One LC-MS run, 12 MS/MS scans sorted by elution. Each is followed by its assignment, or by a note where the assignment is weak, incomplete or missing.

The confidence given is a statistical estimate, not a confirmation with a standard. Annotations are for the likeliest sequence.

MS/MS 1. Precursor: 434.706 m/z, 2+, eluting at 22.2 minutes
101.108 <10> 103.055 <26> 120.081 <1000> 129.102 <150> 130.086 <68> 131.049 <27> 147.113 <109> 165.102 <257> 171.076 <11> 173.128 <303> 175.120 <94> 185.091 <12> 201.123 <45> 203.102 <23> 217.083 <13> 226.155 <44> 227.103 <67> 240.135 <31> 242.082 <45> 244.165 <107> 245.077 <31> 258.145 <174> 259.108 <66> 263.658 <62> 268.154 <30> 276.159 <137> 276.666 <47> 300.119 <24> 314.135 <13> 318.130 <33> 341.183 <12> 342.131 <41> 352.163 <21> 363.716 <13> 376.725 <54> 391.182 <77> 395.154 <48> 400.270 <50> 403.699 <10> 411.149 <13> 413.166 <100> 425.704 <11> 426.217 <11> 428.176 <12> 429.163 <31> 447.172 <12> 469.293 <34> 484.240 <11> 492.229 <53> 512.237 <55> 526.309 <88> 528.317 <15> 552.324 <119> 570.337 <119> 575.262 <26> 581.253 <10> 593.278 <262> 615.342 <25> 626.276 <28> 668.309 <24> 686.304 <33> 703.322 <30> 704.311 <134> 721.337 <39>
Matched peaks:
* 147.113 = y1
* 276.159 = y2
* 391.182 = y3
* 492.229 = y4
* 593.278 = y5
* 721.337 = y6
* 129.102 = y1-H2O
* 130.086 = y1-NH3
* 258.145 = y2-H2O
* 575.262 = y5-H2O
* 703.322 = y6-H2O
* 704.311 = y6-NH3
* 352.163 = y6-H2O++
* 259.108 = b2-NH3
* 425.704 = precursor-H2O++
* 185.091 = internal TT-H2O
* 203.102 = internal TT
* 217.083 = internal TD
* 245.077 = internal DE
* 300.119 = internal TTD-H2O
* 318.130 = internal TTD
* 447.172 = internal TTDE
* 101.108 = imm(K)
* 120.081 = imm(F)
First choice: FQTTDEK
Reliability: 98%

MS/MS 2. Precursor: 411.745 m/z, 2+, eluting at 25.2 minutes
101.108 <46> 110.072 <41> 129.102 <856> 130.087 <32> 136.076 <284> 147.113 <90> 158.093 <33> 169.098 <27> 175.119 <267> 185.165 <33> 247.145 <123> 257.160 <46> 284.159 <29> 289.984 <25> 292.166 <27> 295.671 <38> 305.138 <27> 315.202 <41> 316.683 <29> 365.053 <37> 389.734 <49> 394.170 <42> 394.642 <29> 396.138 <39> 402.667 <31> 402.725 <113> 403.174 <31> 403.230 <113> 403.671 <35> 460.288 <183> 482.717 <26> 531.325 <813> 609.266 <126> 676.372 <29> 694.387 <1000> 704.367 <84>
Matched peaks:
* 175.119 = y1
* 460.288 = y4
* 531.325 = y5
* 694.387 = y6
* 292.166 = b2
* 158.093 = y1-NH3
* 257.160 = y2-NH3
* 676.372 = y6-H2O
* 101.108 = a1
* 403.230 = precursor-NH3++
* 136.076 = imm(Y)
First choice: KYASVVR
Reliability: 80%

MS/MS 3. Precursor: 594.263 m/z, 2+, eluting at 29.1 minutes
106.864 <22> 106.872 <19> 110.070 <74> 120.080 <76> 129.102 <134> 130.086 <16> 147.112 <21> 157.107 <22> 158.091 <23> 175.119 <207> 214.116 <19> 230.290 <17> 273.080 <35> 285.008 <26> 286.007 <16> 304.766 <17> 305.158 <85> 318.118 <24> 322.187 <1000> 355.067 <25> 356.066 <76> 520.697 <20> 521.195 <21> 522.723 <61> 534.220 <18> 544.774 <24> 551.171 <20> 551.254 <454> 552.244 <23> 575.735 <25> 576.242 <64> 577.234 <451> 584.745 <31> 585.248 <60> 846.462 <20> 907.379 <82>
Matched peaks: none
First choice: none found

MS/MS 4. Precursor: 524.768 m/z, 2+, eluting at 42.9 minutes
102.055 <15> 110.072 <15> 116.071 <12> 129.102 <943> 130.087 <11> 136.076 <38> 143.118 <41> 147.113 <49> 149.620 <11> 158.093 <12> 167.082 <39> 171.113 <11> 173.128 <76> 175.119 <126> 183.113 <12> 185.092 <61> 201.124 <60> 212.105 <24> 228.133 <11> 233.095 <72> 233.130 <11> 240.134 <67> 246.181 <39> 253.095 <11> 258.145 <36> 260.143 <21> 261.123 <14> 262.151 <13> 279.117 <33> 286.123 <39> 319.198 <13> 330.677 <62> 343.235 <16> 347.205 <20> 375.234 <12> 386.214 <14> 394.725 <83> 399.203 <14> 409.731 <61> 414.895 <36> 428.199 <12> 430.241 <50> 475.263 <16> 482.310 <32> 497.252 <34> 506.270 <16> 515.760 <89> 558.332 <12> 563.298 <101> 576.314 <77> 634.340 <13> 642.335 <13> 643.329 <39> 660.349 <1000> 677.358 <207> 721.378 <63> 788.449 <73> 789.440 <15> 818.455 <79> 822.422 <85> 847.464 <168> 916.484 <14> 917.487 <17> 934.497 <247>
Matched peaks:
* 175.119 = y1
* 262.151 = y2
* 375.234 = y3
* 506.270 = y4
* 563.298 = y5
* 660.349 = y6
* 330.677 = y6++
* 788.449 = y7
* 394.725 = y7++
* 158.093 = y1-NH3
* 642.335 = y6-H2O
* 643.329 = y6-NH3
* 386.214 = y7-NH3++
* 102.055 = a1
* 233.095 = a2
* 515.760 = precursor-H2O++
* 286.123 = internal PGM
* 399.203 = internal PGML
First choice: EMKPGMLSR
Reliability: 99%

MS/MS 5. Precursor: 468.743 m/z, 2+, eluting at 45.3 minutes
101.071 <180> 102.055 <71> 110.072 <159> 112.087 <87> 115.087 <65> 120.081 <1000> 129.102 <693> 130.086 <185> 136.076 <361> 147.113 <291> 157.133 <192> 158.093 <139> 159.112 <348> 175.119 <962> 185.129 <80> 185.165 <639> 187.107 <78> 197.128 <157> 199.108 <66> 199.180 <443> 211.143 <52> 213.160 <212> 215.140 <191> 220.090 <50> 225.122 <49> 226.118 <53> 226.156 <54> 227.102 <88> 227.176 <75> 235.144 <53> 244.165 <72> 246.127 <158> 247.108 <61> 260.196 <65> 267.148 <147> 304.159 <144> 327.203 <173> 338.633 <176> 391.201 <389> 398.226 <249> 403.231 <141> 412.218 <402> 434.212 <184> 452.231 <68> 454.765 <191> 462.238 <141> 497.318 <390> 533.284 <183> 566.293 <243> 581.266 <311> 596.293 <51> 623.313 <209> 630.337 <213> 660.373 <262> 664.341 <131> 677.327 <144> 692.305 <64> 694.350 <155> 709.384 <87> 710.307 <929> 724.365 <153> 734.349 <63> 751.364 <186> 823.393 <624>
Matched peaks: none
First choice: unknown

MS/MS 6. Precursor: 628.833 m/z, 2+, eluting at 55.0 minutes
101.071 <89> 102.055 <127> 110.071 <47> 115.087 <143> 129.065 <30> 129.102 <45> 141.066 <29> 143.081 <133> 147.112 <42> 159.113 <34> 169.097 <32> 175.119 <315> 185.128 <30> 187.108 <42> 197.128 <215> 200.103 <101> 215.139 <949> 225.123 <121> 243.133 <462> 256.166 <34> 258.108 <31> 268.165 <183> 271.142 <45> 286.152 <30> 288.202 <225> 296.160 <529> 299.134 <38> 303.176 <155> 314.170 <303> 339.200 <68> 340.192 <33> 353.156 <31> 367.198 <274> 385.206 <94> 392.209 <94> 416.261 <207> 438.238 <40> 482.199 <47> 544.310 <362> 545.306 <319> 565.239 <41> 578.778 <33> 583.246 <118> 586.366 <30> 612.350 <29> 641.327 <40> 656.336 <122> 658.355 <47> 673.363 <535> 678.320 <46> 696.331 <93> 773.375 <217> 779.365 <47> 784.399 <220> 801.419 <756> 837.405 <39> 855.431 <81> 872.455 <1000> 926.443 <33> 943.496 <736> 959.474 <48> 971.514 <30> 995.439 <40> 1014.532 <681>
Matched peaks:
* 175.119 = y1
* 288.202 = y2
* 545.306 = y5
* 673.363 = y7
* 801.419 = y8
* 215.139 = b2
* 656.336 = y7-NH3
* 784.399 = y8-NH3
* 392.209 = y8-H2O++
* 197.128 = b2-H2O
* 438.238 = b5-H2O
* 200.103 = internal AGA
* 258.108 = internal ADA
* 101.071 = imm(Q)
First choice: TLSPGQAGADALR
Reliability: 65%

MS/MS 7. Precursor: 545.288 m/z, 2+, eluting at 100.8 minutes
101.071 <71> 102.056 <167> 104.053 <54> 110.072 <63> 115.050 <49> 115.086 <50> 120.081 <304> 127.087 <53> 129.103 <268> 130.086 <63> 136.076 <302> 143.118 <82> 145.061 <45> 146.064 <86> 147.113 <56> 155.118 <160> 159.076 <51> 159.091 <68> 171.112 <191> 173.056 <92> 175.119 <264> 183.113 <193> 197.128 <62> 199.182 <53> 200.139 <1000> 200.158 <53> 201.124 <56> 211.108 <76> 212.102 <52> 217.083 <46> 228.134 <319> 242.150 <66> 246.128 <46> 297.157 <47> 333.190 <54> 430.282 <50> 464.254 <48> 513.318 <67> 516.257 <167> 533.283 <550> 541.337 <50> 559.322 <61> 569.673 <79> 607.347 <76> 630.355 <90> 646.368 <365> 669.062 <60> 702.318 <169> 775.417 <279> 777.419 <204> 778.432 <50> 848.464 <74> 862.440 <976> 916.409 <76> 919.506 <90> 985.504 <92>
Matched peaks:
* 175.119 = y1
* 533.283 = y4
* 646.368 = y5
* 775.417 = y6
* 862.440 = y7
* 228.134 = b2
* 516.257 = y4-NH3
* 211.108 = b2-NH3
* 297.157 = b3-H2O
* 200.139 = a2
* 183.113 = internal LS-H2O
* 201.124 = internal LS
* 212.102 = internal PN
* 217.083 = internal SE
* 102.056 = imm(E)
* 120.081 = imm(F)
First choice: NLSEIPNFR
Reliability: 90%

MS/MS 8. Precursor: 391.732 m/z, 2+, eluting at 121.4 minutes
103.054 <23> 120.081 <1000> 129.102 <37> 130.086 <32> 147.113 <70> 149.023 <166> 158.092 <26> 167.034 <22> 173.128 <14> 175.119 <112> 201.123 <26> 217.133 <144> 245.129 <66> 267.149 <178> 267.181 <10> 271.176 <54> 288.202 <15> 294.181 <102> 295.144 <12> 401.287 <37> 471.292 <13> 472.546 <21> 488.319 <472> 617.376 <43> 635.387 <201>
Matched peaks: none
First choice: not identified

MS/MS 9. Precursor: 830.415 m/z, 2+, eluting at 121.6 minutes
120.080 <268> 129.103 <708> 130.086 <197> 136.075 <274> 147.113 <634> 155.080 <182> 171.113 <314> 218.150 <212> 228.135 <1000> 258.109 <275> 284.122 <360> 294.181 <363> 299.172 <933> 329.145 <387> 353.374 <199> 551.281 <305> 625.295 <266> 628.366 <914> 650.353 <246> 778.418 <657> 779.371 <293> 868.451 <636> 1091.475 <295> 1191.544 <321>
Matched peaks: none
First choice: unassigned

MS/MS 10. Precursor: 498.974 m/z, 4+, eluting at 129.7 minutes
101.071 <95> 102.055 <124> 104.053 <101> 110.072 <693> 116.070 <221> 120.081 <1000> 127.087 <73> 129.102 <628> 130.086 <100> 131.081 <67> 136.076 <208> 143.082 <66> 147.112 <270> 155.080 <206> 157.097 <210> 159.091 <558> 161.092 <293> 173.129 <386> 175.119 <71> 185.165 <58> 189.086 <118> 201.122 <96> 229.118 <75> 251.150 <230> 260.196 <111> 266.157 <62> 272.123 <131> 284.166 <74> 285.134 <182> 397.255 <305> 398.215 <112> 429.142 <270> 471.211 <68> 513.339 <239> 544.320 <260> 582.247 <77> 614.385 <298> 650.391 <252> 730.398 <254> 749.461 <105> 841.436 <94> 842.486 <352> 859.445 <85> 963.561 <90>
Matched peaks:
* 147.112 = y1
* 260.196 = y2
* 397.255 = y3
* 544.320 = y4
* 730.398 = y5
* 859.445 = y6
* 189.086 = b2
* 129.102 = y1-H2O
* 130.086 = y1-NH3
* 841.436 = y6-H2O
* 161.092 = a2
* 127.087 = internal GP-CO
* 155.080 = internal GP
* 251.150 = internal HL
* 285.134 = internal FH
* 398.215 = internal FHL
* 471.211 = internal WFH
* 102.055 = imm(E)
* 104.053 = imm(M)
* 110.072 = imm(H)
* 120.081 = imm(F)
* 159.091 = imm(W)
First choice: TSSMHC[Carbamidomethyl]FEGPEWFHLK
Reliability: 90%

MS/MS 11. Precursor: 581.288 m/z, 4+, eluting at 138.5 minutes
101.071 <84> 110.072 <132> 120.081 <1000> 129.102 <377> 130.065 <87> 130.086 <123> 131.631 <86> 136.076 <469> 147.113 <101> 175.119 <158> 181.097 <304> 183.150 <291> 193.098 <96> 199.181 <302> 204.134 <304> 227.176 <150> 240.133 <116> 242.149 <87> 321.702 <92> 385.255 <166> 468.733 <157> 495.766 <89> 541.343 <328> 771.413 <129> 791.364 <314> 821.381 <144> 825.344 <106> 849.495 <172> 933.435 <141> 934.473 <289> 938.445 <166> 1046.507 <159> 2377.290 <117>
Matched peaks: none
First choice: unassigned

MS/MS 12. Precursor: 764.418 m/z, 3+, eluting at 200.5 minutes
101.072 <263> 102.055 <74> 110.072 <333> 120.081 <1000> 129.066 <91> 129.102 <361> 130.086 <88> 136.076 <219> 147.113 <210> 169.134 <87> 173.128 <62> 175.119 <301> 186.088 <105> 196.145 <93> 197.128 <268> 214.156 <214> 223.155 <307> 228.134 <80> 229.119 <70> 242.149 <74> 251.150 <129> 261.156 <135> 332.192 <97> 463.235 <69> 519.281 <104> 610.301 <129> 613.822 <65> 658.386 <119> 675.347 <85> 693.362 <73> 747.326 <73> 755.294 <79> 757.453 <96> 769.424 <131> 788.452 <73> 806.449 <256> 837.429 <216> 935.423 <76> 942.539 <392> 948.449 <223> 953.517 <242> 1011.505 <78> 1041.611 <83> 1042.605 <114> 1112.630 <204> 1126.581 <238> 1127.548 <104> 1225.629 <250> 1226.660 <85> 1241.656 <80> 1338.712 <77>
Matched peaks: none
First choice: no confident match

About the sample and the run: Enzymatic digestion was performed using trypsin. Spectra were acquired on Q Exactive.